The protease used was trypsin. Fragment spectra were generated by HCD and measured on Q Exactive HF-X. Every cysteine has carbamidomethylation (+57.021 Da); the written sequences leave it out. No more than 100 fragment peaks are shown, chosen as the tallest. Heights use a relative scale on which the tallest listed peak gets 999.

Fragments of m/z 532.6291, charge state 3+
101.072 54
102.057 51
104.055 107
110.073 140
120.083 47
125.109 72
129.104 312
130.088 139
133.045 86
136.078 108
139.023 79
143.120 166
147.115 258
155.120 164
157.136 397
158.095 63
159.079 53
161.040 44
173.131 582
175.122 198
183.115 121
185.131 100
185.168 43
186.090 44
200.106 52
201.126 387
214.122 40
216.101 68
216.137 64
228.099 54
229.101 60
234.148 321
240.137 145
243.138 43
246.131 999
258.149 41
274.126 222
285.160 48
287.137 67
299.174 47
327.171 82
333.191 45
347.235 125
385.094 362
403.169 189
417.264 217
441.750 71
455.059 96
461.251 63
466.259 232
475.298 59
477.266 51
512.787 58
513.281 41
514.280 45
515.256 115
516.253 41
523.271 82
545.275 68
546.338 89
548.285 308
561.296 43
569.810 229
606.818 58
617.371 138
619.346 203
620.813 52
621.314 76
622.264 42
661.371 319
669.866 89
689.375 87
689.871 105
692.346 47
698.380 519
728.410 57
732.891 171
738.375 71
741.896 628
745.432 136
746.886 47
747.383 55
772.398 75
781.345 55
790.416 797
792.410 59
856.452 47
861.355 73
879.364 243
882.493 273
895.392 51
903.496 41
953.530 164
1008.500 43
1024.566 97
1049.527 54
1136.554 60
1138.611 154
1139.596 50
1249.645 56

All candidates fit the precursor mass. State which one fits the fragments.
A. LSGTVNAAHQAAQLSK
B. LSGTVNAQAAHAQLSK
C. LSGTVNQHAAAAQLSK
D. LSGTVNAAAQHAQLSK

Select A (LSGTVNAAHQAAQLSK).

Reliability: almost certain, 99%
Labelled peaks: y15++ at 741.896 | a2 at 173.131 | y14++ at 698.380 | b2 at 201.126 | y2 at 234.148 | y1-H2O at 129.104 | y8 at 882.493 | y1 at 147.115 | y11++ at 569.810 | y12++ at 619.346 | y15-H2O++ at 732.891 | y9 at 953.530 | y11 at 1138.611 | b3-H2O at 240.137 | H immonium at 110.073 | y1-NH3 at 130.088 | y6 at 617.371 | y7 at 745.432 | y3 at 347.235 | b2-H2O at 183.115 | y14-NH3++ at 689.871 | y10 at 1024.566 | y13++ at 669.866 | y5 at 546.338 | y14-H2O++ at 689.375 | y8++ at 441.750 | y2-H2O at 216.137 | y4 at 475.298 | y10++ at 512.787 | y7-NH3 at 728.410 | b13 at 1249.645 | Q immonium at 101.072 | y9++ at 477.266 | VNA internal at 285.160 | b12++ at 561.296 | b3 at 258.149
Probably co-isolated: CIELSQSAR/2 at m/z 532.27, with y1 at 175.122 | b2 at 274.126 | y3 at 333.191 | b3 at 403.169 | y4 at 461.251 | b4 at 516.253 | y5 at 548.285 | y6 at 661.371 | y7 at 790.416 | y8 at 903.496